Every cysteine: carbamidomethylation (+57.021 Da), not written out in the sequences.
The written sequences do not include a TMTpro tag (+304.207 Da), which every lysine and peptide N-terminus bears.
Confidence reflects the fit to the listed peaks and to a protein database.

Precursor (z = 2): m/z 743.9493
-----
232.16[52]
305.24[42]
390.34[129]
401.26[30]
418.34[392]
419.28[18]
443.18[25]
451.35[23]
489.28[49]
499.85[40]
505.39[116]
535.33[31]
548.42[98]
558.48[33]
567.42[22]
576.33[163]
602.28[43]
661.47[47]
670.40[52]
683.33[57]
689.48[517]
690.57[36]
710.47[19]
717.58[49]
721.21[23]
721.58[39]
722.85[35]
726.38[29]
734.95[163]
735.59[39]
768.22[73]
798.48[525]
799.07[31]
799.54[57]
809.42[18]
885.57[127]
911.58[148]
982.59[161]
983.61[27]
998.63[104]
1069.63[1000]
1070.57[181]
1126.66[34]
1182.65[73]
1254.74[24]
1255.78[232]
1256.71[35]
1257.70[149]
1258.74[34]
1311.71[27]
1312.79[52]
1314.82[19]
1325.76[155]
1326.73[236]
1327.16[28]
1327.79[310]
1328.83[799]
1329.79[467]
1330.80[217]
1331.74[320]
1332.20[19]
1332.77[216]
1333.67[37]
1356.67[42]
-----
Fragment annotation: y2 = 232.16 | y5 = 489.28 | y6 = 602.28 | y8 = 798.48 | y9 = 911.58 | y10 = 982.59 | y11 = 1069.63 | y11(2+) = 535.33 | b1 = 418.34 | b2 = 505.39 | b3 = 576.33 | b4 = 689.48 | b6 = 885.57 | b7 = 998.63 | b9 = 1126.66 | b10 = 1255.78 | b11 = 1312.79 | y4-NH3 = 401.26 | y7-H2O = 683.33 | b3-H2O = 558.48 | a1 = 390.34 | a3 = 548.42 | a4 = 661.47 | p-H2O(2+) = 734.95 | b1 13C = 419.28 | b4 13C = 690.57 | y10 13C = 983.61 | y11 13C = 1070.57 | b10 13C = 1256.71
Likeliest peptide: ISALPVLAGEGR
Match probability: 0.99
PTMs: only the fixed ones
Chemical formula: C60[13C]7H116N16[15N]2O19
Calculated monoisotopic mass: 1485.8840 Da
Precursor error: +0.1 ppm
Intensity explained: 55%
Bond coverage: 9 of 11
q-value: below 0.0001
Neutral mass: 1485.884 Da

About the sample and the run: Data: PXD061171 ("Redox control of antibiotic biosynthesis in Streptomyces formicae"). The sample comes from Streptomyces formicae. Sample conditions: material: whole-cell biomass; medium: SFM agar; time: 5 days growth. Digestion: trypsin. The mass spectrometer used was Orbitrap Eclipse, with CID as the fragmentation method. MS2 resolution: low (0.5 m/z tolerance).